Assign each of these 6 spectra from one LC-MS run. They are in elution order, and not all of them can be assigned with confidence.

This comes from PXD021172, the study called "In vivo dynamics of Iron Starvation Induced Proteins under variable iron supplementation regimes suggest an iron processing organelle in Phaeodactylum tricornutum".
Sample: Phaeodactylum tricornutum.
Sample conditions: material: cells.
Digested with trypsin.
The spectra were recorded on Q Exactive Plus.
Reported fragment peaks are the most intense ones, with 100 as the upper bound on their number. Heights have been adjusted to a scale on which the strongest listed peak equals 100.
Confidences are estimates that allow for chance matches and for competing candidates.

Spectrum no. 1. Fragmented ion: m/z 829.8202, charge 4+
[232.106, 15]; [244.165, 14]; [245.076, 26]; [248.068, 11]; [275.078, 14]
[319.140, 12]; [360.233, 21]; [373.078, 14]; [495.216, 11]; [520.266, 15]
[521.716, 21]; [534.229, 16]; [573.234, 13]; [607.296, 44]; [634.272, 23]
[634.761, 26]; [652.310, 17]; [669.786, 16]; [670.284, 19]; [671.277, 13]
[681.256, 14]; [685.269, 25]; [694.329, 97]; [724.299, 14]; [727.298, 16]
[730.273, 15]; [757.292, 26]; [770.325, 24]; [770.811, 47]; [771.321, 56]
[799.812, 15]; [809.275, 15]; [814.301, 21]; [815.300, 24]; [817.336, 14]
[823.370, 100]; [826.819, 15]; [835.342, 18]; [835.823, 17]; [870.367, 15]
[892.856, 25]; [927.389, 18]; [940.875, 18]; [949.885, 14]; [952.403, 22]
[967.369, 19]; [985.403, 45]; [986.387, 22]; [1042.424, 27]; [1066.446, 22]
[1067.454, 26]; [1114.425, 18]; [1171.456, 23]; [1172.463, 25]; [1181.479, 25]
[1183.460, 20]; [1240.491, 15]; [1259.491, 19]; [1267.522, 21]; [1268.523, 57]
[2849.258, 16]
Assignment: (+57.02)-FNNDHEIDESC(+57.02)NDESNASDNEESSC(+57.02)GKR
Probability correct: 0.70
Labelled peaks:
- 245.076: DE internal
- 248.068: SC(+57.02) internal
- 275.078: C(+57.02)N internal
- 319.140: b(2)
- 360.233: y(3)
- 495.216: DHEI internal
- 520.266: y(4)
- 521.716: b(8)++
- 607.296: y(5)
- 634.761: y(11)++
- 670.284: y(12)++
- 685.269: b(5)
- 694.329: y(6)
- 727.298: y(13)++
- 770.811: y(14)++
- 814.301: b(6)
- 815.300: b(13)-H2O++
- 823.370: y(7)
- 826.819: y(15)-NH3++
- 835.342: y(15)++
- 892.856: y(16)++
- 927.389: b(7)
- 940.875: y(17)-H2O++
- 949.885: y(17)++
- 952.403: y(8)
- 1042.424: b(8)
- 1066.446: y(9)
- 1067.454: y(9) isotope
- 1171.456: b(9)
- 1172.463: b(9) isotope
- 1181.479: y(10)
- 1240.491: b(10)-H2O
- 1268.523: y(11)

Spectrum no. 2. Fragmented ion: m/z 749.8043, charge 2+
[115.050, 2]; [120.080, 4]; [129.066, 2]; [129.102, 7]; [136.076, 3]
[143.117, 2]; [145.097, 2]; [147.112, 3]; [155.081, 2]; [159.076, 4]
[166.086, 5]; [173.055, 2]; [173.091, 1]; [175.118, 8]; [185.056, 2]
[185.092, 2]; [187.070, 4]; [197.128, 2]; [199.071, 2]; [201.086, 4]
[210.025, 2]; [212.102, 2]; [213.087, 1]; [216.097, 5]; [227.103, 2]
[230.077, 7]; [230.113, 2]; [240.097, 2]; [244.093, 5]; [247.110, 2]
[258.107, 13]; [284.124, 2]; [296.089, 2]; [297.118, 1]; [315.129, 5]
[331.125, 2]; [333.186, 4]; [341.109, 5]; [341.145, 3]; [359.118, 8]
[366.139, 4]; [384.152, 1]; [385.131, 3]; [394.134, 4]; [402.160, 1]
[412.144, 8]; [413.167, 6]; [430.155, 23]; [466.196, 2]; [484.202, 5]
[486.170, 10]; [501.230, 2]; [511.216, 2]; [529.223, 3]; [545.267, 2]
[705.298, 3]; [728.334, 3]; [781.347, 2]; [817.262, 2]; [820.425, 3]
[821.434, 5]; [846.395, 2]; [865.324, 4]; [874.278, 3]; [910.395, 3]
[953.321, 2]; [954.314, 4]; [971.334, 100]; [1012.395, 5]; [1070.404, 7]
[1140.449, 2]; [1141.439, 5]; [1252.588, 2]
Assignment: (+57.02)-ATEQFC(+57.02)C(+57.02)PDTGR
Probability correct: 0.40
Labelled peaks:
- 120.080: imm. F
- 129.066: b(1)
- 175.118: y(1)
- 212.102: b(2)-H2O
- 230.113: b(2)
- 333.186: y(3)
- 341.145: b(3)-H2O
- 545.267: y(5)
- 705.298: y(6)
- 865.324: y(7)
- 1012.395: y(8)
- 1140.449: y(9)

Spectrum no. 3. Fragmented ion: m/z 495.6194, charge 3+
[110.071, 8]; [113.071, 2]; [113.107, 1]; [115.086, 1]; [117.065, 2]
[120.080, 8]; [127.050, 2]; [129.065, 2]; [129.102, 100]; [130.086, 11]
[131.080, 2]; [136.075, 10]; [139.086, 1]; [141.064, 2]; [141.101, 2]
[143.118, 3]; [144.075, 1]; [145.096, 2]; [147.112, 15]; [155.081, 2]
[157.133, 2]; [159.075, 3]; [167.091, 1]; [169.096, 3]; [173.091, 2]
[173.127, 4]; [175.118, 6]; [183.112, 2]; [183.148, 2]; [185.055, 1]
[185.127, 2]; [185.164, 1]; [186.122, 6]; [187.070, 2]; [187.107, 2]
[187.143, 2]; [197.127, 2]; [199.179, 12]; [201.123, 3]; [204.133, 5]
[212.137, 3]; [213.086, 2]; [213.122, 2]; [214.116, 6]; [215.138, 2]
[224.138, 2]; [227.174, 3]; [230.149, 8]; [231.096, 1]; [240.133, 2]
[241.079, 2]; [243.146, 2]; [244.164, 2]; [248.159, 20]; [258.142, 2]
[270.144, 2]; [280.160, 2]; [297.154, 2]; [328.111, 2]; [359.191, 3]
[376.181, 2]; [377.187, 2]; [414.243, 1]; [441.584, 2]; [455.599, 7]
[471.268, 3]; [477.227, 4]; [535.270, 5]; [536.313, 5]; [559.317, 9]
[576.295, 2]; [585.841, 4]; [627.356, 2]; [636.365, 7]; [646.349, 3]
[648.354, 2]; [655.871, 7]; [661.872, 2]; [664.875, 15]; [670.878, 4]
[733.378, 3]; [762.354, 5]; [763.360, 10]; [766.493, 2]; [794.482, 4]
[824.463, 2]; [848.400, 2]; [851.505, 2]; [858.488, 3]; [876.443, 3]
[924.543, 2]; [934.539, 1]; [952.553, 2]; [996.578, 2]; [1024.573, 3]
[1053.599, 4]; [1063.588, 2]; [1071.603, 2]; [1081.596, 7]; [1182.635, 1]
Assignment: (+57.02)-VGTVGRPLIGTETK
Probability correct: 0.85
Formula: C64H113N19O21
Theoretical neutral mass: 1483.8358 Da
Precursor mass error: +0.4 ppm
Share of listed intensity explained: 59%
Bonds covered: 9 of 13
From protein: Long-chain acyl-CoA synthetase 4 (U5TS58)
Labelled peaks:
- 129.102: a(1)
- 130.086: y(1)-NH3
- 131.080: GT-CO internal
- 141.064: GT-H2O internal
- 147.112: y(1)
- 159.075: GT internal
- 173.127: TV-CO internal
- 183.112: TV-H2O internal
- 186.122: a(2)
- 199.179: LI-CO internal
- 201.123: TV internal
- 213.086: TE-H2O internal
- 214.116: b(2)
- 227.174: LI internal
- 230.149: y(2)-H2O
- 231.096: TE internal
- 240.133: GTV-H2O internal
- 248.159: y(2)
- 258.142: GTV internal
- 297.154: b(3)-H2O
- 359.191: y(3)-H2O
- 414.243: TVGR internal
- 535.270: y(5)
- 536.313: y(10)++
- 585.841: y(11)++
- 627.356: b(6)
- 636.365: y(12)++
- 648.354: y(6)
- 655.871: y(13)-H2O++
- 664.875: y(13)++
- 858.488: y(8)
- 996.578: y(9)-H2O
- 1053.599: y(10)-H2O
- 1071.603: y(10)

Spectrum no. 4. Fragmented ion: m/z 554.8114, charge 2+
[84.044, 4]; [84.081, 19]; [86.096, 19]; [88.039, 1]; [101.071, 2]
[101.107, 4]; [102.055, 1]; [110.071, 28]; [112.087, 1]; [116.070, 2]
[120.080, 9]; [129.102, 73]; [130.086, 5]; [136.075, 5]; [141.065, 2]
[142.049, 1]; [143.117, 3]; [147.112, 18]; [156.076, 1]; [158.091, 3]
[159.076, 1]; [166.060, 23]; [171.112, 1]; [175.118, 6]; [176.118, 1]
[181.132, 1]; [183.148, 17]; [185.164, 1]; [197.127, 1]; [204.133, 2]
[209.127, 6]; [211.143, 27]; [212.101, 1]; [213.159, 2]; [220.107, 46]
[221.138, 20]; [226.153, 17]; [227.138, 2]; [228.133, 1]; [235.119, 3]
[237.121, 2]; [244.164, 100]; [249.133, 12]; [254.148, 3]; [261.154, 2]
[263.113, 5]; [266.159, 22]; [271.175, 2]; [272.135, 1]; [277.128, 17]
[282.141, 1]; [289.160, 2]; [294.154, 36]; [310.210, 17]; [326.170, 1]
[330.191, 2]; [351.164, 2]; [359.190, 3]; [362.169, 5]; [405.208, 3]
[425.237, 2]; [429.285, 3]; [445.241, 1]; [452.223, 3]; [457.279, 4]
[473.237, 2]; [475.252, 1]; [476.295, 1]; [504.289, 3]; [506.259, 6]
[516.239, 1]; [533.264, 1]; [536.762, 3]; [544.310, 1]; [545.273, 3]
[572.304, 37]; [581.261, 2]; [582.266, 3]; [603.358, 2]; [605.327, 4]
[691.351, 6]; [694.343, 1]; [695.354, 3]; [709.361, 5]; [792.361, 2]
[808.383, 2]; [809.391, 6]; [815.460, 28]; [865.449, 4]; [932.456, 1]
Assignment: VH(+57.02)PIVFDPK
Probability correct: 0.40
Competing matches: (+57.02)-VHPIVFDPK (confidence 0.35)
Labelled peaks (best match):
- 84.081: imm. K-NH3
- 86.096: imm. L/I
- 88.039: imm. D
- 101.107: imm. K
- 110.071: imm. H
- 120.080: imm. F
- 129.102: y(1)-H2O
- 130.086: y(1)-NH3
- 147.112: y(1)
- 226.153: y(2)-H2O
- 227.138: y(2)-NH3
- 244.164: y(2)
- 266.159: a(2)
- 294.154: b(2)
- 310.210: PIV internal
- 359.190: y(3)
- 362.169: VFD internal
- 457.279: PIVF internal
- 475.252: IVFD internal
- 476.295: a(4)
- 504.289: b(4)
- 506.259: y(4)
- 572.304: PIVFD internal
- 603.358: b(5)
- 605.327: y(5)
- 815.460: y(7)
- 865.449: b(7)

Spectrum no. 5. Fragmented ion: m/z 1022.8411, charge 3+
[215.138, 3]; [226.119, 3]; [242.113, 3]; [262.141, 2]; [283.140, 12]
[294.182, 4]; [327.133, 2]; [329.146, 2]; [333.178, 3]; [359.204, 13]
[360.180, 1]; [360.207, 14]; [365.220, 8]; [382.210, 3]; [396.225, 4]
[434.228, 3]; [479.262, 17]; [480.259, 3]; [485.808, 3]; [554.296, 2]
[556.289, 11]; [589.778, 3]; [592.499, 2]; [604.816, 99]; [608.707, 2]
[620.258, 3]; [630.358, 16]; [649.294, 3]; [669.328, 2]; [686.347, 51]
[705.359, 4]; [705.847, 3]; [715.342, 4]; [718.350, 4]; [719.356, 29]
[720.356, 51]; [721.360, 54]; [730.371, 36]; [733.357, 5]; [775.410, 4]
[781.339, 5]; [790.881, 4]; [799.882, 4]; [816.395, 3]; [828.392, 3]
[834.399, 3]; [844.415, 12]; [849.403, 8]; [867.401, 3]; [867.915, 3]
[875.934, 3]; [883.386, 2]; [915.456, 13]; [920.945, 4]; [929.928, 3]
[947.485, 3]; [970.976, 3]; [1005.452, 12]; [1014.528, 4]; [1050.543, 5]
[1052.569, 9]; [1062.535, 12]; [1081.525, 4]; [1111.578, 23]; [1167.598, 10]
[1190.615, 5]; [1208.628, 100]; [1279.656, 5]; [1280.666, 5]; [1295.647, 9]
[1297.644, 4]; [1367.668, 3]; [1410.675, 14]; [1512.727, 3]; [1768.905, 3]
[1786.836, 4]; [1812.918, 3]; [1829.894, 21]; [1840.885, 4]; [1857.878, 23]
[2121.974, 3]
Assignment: LTTGTRPPVEDQDTSTSAPPVANPQATADK via the M+1 peak
Probability correct: 0.99
Formula: C128H209N37O50
Theoretical neutral mass: 3064.4949 Da
Share of listed intensity explained: 58%
Bonds covered: 17 of 29
From protein: Uncharacterized protein (PTTT1_LOCUS42675, A0A8J9X6Z0)
Labelled peaks:
- 215.138: b(2)
- 226.119: PQ internal
- 262.141: y(2)
- 283.140: ANP internal
- 294.182: PPV internal
- 333.178: y(3)
- 365.220: APPV internal
- 382.210: PVAN internal
- 434.228: y(4)
- 479.262: PPVAN internal
- 556.289: y(11)++
- 604.816: y(12)++
- 630.358: b(6)
- 705.847: b(13)++
- 730.371: y(7)
- 790.881: b(15)-H2O++
- 799.882: b(15)++
- 844.415: y(8)
- 915.456: y(9)
- 920.945: b(18)-NH3++
- 1014.528: y(10)
- 1052.569: b(10)
- 1111.578: y(11)
- 1167.598: b(11)
- 1190.615: y(12)-H2O
- 1208.628: y(12)
- 1279.656: y(13)
- 1280.666: y(13) isotope
- 1295.647: b(12)
- 1410.675: b(13)
- 1786.836: b(17)
- 1829.894: a(18)
- 1840.885: b(18)-NH3
- 1857.878: b(18)

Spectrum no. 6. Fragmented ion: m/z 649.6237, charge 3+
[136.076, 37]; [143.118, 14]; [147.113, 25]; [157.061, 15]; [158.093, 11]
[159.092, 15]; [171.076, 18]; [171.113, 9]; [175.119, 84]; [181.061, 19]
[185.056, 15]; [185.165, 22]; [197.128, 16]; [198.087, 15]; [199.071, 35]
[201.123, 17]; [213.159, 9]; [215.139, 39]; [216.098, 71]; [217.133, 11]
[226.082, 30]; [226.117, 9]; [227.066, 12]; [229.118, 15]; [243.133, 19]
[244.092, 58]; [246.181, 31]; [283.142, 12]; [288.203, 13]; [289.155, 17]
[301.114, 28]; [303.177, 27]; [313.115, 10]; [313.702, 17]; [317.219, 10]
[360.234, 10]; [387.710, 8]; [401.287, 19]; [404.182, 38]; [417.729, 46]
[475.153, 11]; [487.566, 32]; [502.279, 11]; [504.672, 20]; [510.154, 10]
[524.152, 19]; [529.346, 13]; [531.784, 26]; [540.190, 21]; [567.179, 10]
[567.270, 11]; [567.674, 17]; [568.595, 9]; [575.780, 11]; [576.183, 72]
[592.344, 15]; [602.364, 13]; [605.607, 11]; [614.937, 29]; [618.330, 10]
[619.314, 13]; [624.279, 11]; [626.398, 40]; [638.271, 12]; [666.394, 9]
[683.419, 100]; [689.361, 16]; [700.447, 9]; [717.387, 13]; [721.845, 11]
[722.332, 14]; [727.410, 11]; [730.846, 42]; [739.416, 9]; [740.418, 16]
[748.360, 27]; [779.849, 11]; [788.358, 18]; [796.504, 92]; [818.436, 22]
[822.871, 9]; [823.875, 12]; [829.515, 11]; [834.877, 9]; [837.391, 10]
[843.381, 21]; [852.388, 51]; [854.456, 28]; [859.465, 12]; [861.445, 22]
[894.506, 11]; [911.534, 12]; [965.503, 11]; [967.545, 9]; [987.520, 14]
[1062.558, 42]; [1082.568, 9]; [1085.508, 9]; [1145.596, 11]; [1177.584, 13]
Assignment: NEGADYFNSDIGPQILR with a calcium ion in place of two protons (+37.947 Da) (unlocalised)
Probability correct: 0.90
From protein: Ribulose bisphosphate carboxylase large chain (rbcL, Q9TK52)
Labelled peaks:
- 136.076: imm. Y
- 158.093: y(1)-NH3
- 175.119: y(1)
- 216.098: a(2)
- 226.082: b(2)-H2O
- 227.066: b(2)-NH3
- 244.092: b(2)
- 283.142: GPQ internal
- 288.203: y(2)
- 301.114: b(3)
- 313.702: y(5)++
- 401.287: y(3)
- 529.346: y(4)
- 567.270: y(10)-NH3++
- 568.595: y(15)+++
- 575.780: y(10)++
- 626.398: y(5)
- 666.394: y(6)-NH3
- 683.419: y(6)
- 721.845: y(12)-H2O++
- 722.332: y(12)-NH3++
- 730.846: y(12)++
- 779.849: y(13)-NH3++
- 788.358: y(13)++
- 796.504: y(7)
- 823.875: y(14)++
- 843.381: y(15)-H2O++
- 852.388: y(15)++